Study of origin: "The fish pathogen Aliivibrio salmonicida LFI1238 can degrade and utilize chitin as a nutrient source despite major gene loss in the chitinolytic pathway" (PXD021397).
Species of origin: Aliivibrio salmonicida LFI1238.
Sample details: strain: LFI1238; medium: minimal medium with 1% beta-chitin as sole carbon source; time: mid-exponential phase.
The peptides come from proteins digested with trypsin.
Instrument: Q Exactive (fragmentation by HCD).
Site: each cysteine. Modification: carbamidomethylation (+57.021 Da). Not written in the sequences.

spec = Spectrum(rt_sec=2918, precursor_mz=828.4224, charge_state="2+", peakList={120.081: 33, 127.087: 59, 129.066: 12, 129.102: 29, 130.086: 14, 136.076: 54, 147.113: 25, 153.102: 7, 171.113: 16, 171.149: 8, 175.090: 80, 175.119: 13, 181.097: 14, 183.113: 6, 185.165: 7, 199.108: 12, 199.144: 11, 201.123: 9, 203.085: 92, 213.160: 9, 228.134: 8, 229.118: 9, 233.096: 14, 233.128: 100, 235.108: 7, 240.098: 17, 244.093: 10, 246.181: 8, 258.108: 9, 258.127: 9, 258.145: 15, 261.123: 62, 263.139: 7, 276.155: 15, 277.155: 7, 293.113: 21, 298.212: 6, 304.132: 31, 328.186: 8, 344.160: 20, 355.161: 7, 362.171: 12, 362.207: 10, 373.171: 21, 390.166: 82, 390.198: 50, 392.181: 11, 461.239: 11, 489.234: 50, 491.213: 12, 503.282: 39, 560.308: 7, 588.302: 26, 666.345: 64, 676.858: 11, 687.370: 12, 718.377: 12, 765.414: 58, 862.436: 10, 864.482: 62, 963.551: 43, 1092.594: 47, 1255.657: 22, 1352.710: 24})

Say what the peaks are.
147.113 [y1 +K]; 276.155 [y2 +E]; 390.198 [y3 +N]; 503.282 [y4 +L]; 666.345 [y5 +Y]; 765.414 [y6 +V]; 864.482 [y7 +V]; 963.551 [y8 +V]; 1092.594 [y9 +E]; 1255.657 [y10 +Y]; 1352.710 [y11 +P]; 676.858 [y11 2+]; 203.085 [b2 +AM]; 304.132 [b3 +T]; 129.102 [y1-H2O]; 130.086 [y1-NH3]; 258.145 [y2-H2O]; 373.171 [y3-NH3]; 718.377 [y12-H2O 2+]; 175.090 [a2]; 171.113 [int. TP-CO]; 171.149 [int. VV-CO]; 181.097 [int. TP-H2O]; 199.108 [int. TP]; 199.144 [int. VV]; 201.123 [int. EV-CO]; 228.134 [int. LN]; 229.118 [int. EV]; 233.096 [int. MT]; 233.128 [int. PY-CO]; 244.093 [int. NE]; 261.123 [int. PY]; 263.139 [int. VY]; 277.155 [int. YL]; 293.113 [int. YE]; 298.212 [int. VVV]; 328.186 [int. EVV]; 344.160 [int. TPY-H2O]; 362.171 [int. TPY]; 362.207 [int. VVY]; 390.166 [int. PYE]; 392.181 [int. YEV]; 489.234 [int. PYEV]; 491.213 [int. TPYE]; 588.302 [int. PYEVV]; 687.370 [int. PYEVVV]; 136.076 [immonium Y]

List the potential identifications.
AMTPYEVVVYLNEK (firm, 99%)

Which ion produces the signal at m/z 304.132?
m/z 304.132 = b3; the first 3 residues (AMT), charge 1+.

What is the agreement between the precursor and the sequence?
The m/z should be 828.4211 in theory, so the error is +1.6 ppm.

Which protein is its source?
Argininosuccinate synthase (argG, B6EMN8), residues 240 to 253.